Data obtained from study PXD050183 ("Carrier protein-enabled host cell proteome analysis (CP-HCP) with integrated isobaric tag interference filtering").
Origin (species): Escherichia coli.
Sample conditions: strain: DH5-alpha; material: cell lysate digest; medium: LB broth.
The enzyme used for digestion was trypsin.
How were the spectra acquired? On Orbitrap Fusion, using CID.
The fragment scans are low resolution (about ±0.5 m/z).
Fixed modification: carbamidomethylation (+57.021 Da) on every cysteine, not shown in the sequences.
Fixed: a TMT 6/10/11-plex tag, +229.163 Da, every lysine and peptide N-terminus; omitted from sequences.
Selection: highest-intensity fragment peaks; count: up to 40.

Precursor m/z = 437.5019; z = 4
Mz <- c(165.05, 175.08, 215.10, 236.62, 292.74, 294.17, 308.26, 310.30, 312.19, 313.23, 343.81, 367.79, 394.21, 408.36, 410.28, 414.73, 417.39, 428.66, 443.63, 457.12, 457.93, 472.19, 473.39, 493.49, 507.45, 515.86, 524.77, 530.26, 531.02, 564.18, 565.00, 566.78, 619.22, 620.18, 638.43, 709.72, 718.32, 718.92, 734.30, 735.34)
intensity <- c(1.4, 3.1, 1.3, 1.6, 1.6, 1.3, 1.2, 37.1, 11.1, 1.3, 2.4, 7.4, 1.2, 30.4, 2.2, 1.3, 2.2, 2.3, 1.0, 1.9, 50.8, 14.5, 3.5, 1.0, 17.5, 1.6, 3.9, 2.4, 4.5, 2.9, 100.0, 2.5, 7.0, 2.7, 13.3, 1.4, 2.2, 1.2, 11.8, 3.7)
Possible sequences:
- VKEVVDFCHR (prob. 99%)
PTMs: only the fixed ones; Calculated monoisotopic mass: 1745.9653 Da; Intensity explained: 89%; Bond coverage: 7 of 9; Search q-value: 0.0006; Protein: D-tagatose-1,6-bisphosphate aldolase subunit GatY (gatY, Q8X4R2); Organism: Escherichia coli; Neutral mass: 1745.978 Da; Order not fixed by the main ion series: V1-K2, E3-V4
Identified fragments:
y1: 175.08
y4²⁺: 310.30
y2: 312.19
b2²⁺: 343.81
y5²⁺: 367.79
b3²⁺ or y6-H2O²⁺: 408.36
y6²⁺: 417.39
b4²⁺: 457.93
y3: 472.19
y3 13C: 473.39
b5²⁺: 507.45
b6²⁺: 565.00
y4: 619.22
y4 13C: 620.18
b7²⁺: 638.43
b8²⁺: 718.32
y5: 734.30
y5 13C: 735.34